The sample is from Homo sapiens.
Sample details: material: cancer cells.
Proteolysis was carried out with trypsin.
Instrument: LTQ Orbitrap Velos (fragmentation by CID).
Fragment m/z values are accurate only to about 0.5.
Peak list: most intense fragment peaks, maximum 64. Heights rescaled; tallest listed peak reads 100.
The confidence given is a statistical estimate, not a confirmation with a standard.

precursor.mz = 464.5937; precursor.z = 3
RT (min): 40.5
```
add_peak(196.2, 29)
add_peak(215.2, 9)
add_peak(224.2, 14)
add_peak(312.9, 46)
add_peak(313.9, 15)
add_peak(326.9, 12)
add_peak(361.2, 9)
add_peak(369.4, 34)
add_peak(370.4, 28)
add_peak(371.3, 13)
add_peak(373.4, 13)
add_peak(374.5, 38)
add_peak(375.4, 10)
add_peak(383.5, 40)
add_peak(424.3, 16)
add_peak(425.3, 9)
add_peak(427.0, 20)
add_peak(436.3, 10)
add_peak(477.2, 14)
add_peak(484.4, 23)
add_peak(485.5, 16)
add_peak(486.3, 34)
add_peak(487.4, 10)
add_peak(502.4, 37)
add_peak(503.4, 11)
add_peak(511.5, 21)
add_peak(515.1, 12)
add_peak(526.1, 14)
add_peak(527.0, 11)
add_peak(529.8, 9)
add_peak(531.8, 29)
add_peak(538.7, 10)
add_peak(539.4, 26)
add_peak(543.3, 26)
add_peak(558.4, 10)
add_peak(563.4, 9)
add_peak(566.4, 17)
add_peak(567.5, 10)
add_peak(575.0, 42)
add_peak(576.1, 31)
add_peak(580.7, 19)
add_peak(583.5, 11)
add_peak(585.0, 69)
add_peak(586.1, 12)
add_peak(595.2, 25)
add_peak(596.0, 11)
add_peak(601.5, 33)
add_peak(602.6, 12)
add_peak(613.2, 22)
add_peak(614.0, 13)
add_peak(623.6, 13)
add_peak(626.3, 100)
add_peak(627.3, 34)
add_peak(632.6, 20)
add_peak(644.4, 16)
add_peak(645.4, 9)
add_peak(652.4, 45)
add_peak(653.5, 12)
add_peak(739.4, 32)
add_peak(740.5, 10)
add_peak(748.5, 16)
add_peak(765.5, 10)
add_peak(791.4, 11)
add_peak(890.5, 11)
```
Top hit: [Gln->pyro-Glu]-QIFNGTFVKLNK (prob. 0.99)
PTMs: cyclisation to pyroglutamate on the N-terminus; Elemental formula: C66H102N16O17; Monoisotopic mass: 1390.7609 Da; Intensity explained: 21%; Bond coverage: 7 of 11; Source protein: Large ribosomal subunit protein uL30 (RPL7, P18124); Species: Homo sapiens; Precursor neutral mass: 1390.759 Da
Ion assignments:
```
add_peak(196.2, 29) <?>
add_peak(215.2, 9) <?>
add_peak(224.2, 14) <?>
add_peak(312.9, 46) <?>
add_peak(313.9, 15) <?>
add_peak(326.9, 12) <?>
add_peak(361.2, 9) <?>
add_peak(369.4, 34) <?>
add_peak(370.4, 28) <?>
add_peak(371.3, 13) <?>
add_peak(373.4, 13) <?>
add_peak(374.5, 38) <?>
add_peak(375.4, 10) <?>
add_peak(383.5, 40) <?>
add_peak(424.3, 16) <?>
add_peak(425.3, 9) <?>
add_peak(427.0, 20) <?>
add_peak(436.3, 10) <?>
add_peak(477.2, 14) <?>
add_peak(484.4, 23) <y4-H2O>
add_peak(485.5, 16) <?>
add_peak(486.3, 34) <b4>
add_peak(487.4, 10) <b4 iso1>
add_peak(502.4, 37) <y4>
add_peak(503.4, 11) <y4 iso1>
add_peak(511.5, 21) <?>
add_peak(515.1, 12) <?>
add_peak(526.1, 14) <?>
add_peak(527.0, 11) <?>
add_peak(529.8, 9) <?>
add_peak(531.8, 29) <?>
add_peak(538.7, 10) <?>
add_peak(539.4, 26) <?>
add_peak(543.3, 26) <b5>
add_peak(558.4, 10) <?>
add_peak(563.4, 9) <?>
add_peak(566.4, 17) <b10++>
add_peak(567.5, 10) <?>
add_peak(575.0, 42) <?>
add_peak(576.1, 31) <?>
add_peak(580.7, 19) <?>
add_peak(583.5, 11) <y5-H2O>
add_peak(585.0, 69) <?>
add_peak(586.1, 12) <?>
add_peak(595.2, 25) <?>
add_peak(596.0, 11) <?>
add_peak(601.5, 33) <y5>
add_peak(602.6, 12) <y5 iso1>
add_peak(613.2, 22) <?>
add_peak(614.0, 13) <?>
add_peak(623.6, 13) <b11++>
add_peak(626.3, 100) <?>
add_peak(627.3, 34) <?>
add_peak(632.6, 20) <?>
add_peak(644.4, 16) <b6>
add_peak(645.4, 9) <?>
add_peak(652.4, 45) <?>
add_peak(653.5, 12) <?>
add_peak(739.4, 32) <?>
add_peak(740.5, 10) <?>
add_peak(748.5, 16) <y6>
add_peak(765.5, 10) <?>
add_peak(791.4, 11) <b7>
add_peak(890.5, 11) <b8>
```